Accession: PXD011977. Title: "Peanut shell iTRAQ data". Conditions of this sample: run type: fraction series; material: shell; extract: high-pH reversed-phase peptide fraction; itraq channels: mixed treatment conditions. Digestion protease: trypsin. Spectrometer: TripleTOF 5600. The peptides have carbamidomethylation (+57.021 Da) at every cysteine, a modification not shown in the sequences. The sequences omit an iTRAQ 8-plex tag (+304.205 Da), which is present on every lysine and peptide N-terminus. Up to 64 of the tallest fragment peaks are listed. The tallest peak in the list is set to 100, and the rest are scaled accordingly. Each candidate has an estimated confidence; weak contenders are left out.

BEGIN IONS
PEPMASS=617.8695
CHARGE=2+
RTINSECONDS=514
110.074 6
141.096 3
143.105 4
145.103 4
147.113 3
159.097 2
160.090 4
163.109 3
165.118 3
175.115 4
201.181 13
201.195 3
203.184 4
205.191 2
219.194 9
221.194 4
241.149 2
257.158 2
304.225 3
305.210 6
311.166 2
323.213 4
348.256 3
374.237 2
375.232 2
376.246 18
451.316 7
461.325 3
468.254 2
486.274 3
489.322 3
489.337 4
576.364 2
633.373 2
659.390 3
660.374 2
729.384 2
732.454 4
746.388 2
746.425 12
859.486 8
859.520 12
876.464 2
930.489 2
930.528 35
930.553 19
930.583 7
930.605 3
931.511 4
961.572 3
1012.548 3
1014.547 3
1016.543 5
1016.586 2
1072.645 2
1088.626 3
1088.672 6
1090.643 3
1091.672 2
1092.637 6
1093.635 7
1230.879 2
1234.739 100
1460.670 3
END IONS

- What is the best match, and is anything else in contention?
  AISGVQTVR (confident, 99%)

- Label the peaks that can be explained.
  175.115 [y1], 375.232 [y3], 659.390 [y6], 746.425 [y7], 859.486 [y8], 376.246 [b1], 489.337 [b2], 576.364 [b3], 732.454 [b5], 961.572 [b7], 257.158 [y2-NH3], 486.274 [y4-NH3], 729.384 [y7-NH3], 348.256 [a1], 1234.739 [precursor], 305.210 [whole tag]